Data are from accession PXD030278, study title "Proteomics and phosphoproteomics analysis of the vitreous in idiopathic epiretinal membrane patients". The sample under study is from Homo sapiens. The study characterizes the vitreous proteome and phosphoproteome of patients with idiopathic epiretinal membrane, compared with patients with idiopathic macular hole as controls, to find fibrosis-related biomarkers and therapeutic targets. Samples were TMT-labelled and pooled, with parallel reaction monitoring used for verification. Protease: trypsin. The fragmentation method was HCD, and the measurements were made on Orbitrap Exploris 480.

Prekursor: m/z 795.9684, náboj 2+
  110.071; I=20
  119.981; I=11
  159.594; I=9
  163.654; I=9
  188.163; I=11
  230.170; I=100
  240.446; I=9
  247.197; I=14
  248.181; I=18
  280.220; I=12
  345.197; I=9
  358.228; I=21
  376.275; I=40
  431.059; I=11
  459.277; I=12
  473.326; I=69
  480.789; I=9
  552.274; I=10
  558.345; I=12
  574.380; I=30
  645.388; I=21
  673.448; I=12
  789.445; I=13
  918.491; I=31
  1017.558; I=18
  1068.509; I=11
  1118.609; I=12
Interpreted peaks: intact tag 230.170, b1 358.228, y1 376.275, b2 459.277, y2 473.326, b3 558.345, y3 574.380, b4 645.388, y4 673.448, b6 918.491, b7 1017.558, b8 1118.609
Putative peptide: [TMT6plex]-QTVSW[Oxidation]AVTPK[TMT6plex] [0.75]